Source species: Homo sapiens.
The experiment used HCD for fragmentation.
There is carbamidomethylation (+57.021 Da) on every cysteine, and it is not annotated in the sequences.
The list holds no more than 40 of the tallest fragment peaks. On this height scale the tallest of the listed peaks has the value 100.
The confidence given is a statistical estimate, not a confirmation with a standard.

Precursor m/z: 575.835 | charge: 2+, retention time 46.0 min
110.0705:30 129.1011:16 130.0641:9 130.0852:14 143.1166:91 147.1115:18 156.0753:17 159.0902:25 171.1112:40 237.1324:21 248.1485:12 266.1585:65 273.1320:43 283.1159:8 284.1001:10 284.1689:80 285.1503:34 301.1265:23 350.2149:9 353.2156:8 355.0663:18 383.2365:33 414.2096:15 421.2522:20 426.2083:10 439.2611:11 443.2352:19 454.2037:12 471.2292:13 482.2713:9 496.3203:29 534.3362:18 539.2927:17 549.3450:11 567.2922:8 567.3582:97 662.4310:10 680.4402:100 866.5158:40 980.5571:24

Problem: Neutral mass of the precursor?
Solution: The neutral mass is 1149.655 Da, from (m/z − 1.00728) × 2.

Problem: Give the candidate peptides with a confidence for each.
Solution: GLNWLALVHK
Probability: 99%

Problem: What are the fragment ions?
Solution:
| m/z | ion |
|---|---|
| 147.1115 | y1 |
| 284.1689 | y2 |
| 383.2365 | y3 |
| 496.3203 | y4 |
| 567.3582 | y5 |
| 680.4402 | y6 |
| 866.5158 | y7 |
| 980.5571 | y8 |
| 171.1112 | b2 |
| 285.1503 | b3 |
| 471.2292 | b4 |
| 129.1011 | y1-H2O |
| 130.0852 | y1-NH3 |
| 266.1585 | y2-H2O |
| 482.2713 | y8-NH3 2+ |
| 454.2037 | b4-NH3 |
| 567.2922 | b5-NH3 |
| 143.1166 | a2 |
| 443.2352 | a4 |
| 237.1324 | internal VH |
| 273.1320 | internal NW-CO |
| 301.1265 | internal NW |
| 350.2149 | internal LVH |
| 414.2096 | internal LNW |
| 421.2522 | internal ALVH |
| 110.0705 | H immonium |
| 159.0902 | W immonium |

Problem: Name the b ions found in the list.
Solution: b2, b3 and b4.